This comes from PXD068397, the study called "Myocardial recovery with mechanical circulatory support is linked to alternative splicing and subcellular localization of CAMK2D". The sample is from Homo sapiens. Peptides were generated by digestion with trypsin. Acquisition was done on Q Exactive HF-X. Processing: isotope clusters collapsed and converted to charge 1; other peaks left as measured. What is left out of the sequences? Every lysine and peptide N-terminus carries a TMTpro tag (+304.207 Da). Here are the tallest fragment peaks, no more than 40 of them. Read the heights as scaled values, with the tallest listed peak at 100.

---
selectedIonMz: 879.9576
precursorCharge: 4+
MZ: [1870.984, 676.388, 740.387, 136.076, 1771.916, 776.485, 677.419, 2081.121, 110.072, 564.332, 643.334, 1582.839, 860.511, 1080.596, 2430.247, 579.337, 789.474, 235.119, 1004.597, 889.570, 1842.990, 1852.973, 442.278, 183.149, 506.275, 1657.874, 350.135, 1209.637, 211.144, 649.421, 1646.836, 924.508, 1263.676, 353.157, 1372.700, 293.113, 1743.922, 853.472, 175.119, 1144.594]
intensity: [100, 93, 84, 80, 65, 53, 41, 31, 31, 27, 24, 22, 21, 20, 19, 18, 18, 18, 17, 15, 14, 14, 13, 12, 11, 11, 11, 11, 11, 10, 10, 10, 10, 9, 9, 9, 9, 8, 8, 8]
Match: TTGIVLDSGDGVTHNVPIYEGYALPHAIM(+15.99)R
Probability correct: 0.99
Next best: none found
Elemental formula: C150[13C]7H247N39[15N]2O48S
Monoisotopic mass: 3515.8043 Da
Precursor mass error: -0.9 ppm
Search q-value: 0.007
Observed mass: 3515.801 Da
Peak labels:
- 175.12: y(1)
- 506.28: y(4)
- 643.33: y(5)
- 740.39: y(6)
- 853.47: y(7)
- 924.51: y(8)
- 1144.59: y(10)
- 1646.84: y(14)
- 564.33: b(3)
- 677.42: b(4)
- 776.49: b(5)
- 889.57: b(6)
- 1004.60: b(7)
- 1263.68: b(10)
- 1657.87: b(14)
- 1771.92: b(15)
- 1870.98: b(16)
- 2081.12: b(18)
- 2430.25: b(21)
- 442.28: y(4)-64
- 579.34: y(5)-64
- 676.39: y(6)-64
- 789.47: y(7)-64
- 860.51: y(8)-64
- 1080.60: y(10)-64
- 1209.64: y(11)-64
- 1372.70: y(12)-64
- 1582.84: y(14)-64
- 1852.97: b(16)-18
- 649.42: a(4)
- 1743.92: a(15)
- 1842.99: a(16)
- 183.15: int. PI-28
- 211.14: int. PI
- 235.12: int. PH
- 293.11: int. YE
- 350.14: int. YEG
- 353.16: int. THN
- 110.07: immonium H
- 136.08: immonium Y